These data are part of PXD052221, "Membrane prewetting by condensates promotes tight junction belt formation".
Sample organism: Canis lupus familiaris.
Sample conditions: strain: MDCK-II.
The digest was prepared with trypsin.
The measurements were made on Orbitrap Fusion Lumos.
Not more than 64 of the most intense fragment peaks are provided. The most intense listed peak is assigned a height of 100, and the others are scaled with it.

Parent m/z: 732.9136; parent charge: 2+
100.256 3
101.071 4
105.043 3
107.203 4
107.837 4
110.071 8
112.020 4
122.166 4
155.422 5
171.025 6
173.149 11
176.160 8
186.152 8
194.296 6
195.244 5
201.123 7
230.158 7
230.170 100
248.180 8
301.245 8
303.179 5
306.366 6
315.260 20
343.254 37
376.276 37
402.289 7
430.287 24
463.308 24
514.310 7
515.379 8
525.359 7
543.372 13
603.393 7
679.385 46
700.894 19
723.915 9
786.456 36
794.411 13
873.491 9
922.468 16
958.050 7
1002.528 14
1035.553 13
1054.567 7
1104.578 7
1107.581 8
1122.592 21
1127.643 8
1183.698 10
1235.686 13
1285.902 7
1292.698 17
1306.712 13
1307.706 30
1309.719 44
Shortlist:
* (tmt)-LSLQDSESK(tmt) | 0.90
Error: -7.6 ppm
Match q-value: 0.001
Taxon: Canis lupus
Residues whose order the peaks leave open: none
Matched peaks:
mz,ion
376.276,y(1)
463.308,y(2)
679.385,y(4)
794.411,y(5)
922.468,y(6)
1035.553,y(7)
1122.592,y(8)
343.254,b(1)
430.287,b(2)
543.372,b(3)
786.456,b(5)
873.491,b(6)
1002.528,b(7)
1104.578,y(8)-H2O
525.359,b(3)-H2O
315.260,a(1)
402.289,a(2)
515.379,a(3)
723.915,prec-H2O++
201.123,int(SL)
101.071,Q immonium
230.170,whole tag